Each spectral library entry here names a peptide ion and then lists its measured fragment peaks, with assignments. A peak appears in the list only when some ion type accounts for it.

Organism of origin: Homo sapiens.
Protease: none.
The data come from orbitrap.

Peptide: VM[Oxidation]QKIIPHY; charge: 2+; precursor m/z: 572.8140
- 416.193 (100) <y3>
- 136.076 (96) <imm Y>
- 110.072 (88) <imm H>
- 182.082 (65) <y1>
- 86.097 (64) <imm L/I>
- 319.141 (42) <y2>
- 235.119 (39) <int PH>
- 84.082 (32) <imm K-NH3>
- 247.111 (24) <b2>
- 729.433 (17) <b6>
- 616.352 (17) <b5>
- 898.507 (14) <y7>
- 665.434 (13) <b6-CH4SO>
- 1045.548 (12) <y8>
- 101.071 (12) <imm Q>
- 529.277 (11) <y4>
- 207.125 (11) <int PH-CO>
- 770.455 (11) <y6>
- 84.045 (10) <imm Q-NH3>
- 398.182 (9) <y3-H2O>
- 183.113 (9) <b2-CH4SO>
P(correct): 99%

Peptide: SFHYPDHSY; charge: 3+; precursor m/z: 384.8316
- 110.072 (100) <imm H>
- 136.076 (87) <imm Y>
- 285.135 (50) <int FH>
- 372.167 (23) <b3>
- 1152.477 (22) <precursor>
- 207.114 (21) <a2>
- 781.315 (21) <y6>
- 354.157 (20) <b3-H2O>
- 618.254 (20) <y5>
- 182.082 (16) <y1>
- 120.081 (12) <imm F>
- 301.131 (12) <int HY>
- 448.198 (12) <int FHY>
- 269.112 (11) <y2>
- 257.139 (11) <int FH-CO>
- 600.245 (11) <y5-H2O>
- 253.093 (10) <int DH>
- 513.208 (10) <int HYPD>
- 350.148 (9) <int PDH>
- 406.174 (9) <y3>
- 273.135 (7) <int HY-CO>
- 437.177 (7) <int PDHS>
- 225.099 (7) <int HS>
- 388.163 (6) <y3-H2O>
- 521.198 (5) <y4>
- 459.693 (4) <y7^2+>
- 763.302 (4) <y6-H2O>
P(correct): 99%